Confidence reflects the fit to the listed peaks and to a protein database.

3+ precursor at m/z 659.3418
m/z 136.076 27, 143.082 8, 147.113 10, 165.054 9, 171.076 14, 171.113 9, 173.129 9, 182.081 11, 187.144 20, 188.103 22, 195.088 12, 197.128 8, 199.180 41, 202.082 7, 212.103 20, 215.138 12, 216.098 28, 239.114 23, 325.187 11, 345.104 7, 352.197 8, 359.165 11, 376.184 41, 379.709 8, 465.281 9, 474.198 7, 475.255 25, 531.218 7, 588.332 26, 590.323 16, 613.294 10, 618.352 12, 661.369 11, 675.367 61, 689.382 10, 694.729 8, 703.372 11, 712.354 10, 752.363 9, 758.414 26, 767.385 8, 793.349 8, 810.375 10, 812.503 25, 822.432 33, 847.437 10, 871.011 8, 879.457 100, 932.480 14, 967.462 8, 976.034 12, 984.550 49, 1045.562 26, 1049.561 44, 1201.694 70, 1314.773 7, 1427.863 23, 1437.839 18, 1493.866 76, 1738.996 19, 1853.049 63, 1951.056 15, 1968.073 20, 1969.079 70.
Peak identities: 147.113 is y1 +K, 376.184 is y3 +ND, 475.255 is y4 +V, 588.332 is y5 +L, 675.367 is y6 +S, 822.432 is y7 +F, 879.457 is y8 +G, 1049.561 is y10 +GL, 216.098 is b2 +NT, 767.385 is y15-NH3++, 810.375 is b8-H2O, 188.103 is a2, 325.187 is int PIN, 613.294 is int PINSSN
First choice: NTPINSSNVGLGFSLVNDK, 99%
Mods: none | Theoretical neutral mass: 1975.0011 Da | Precursor error: +1.3 ppm | Intensity explained: 31% | Cleavages seen: 9 of 18 | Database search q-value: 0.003 | Protein: Type IX secretion system membrane protein PorP/SprF (Fjoh_3951, A5FCV6) | Residues: 69-87 | Species: Flavobacterium johnsoniae | Precursor neutral mass: 1975.004 Da

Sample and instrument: Organism(s): Flavobacterium johnsoniae. Experimental condition: strain: CJ1827 (streptomycin-resistant derivative of ATCC 17061); material: cell lysate; medium: Casitone Yeast Extract (CYE); extract: anti-GFP co-immunoprecipitation after DSSO cross-linking. Proteolysis was carried out with trypsin. Data acquired on Q Exactive Plus. Fragment m/z values are singly charged equivalents where a charge could be assigned, and as recorded otherwise.